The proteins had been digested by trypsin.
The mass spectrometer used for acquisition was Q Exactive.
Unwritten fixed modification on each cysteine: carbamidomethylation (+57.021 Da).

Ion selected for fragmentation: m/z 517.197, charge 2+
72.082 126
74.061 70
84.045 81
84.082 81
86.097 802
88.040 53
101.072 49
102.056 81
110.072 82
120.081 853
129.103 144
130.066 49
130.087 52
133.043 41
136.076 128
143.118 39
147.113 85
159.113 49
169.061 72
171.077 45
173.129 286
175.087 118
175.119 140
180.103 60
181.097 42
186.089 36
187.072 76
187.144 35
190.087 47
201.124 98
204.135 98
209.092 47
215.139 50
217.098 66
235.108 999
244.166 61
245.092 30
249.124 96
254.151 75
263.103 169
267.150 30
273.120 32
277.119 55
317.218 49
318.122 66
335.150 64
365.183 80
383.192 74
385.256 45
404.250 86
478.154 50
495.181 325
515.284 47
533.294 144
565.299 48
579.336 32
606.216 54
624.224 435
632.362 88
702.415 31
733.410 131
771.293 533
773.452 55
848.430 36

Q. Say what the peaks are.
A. {"y1 +R": 175.119, "y2 +C": 335.150, "y3 +C": 495.181, "y4 +E": 624.224, "y5 +F": 771.293, "b2 +DF": 263.103, "y2-NH3": 318.122, "y3-NH3": 478.154, "y4-H2O": 606.216, "b2-H2O": 245.092, "a1": 88.040, "a2": 235.108, "int(FE-CO)": 249.124, "int(FE)": 277.119, "imm. E-H2O": 84.045, "imm. E": 102.056, "imm. F": 120.081, "imm. C(cam)": 133.043}

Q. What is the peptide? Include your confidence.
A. DFFECCR
Posterior probability: 0.99

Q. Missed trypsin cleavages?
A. None present.

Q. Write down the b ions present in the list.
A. b2.

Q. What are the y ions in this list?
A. y1, y2, y3, y4 and y5.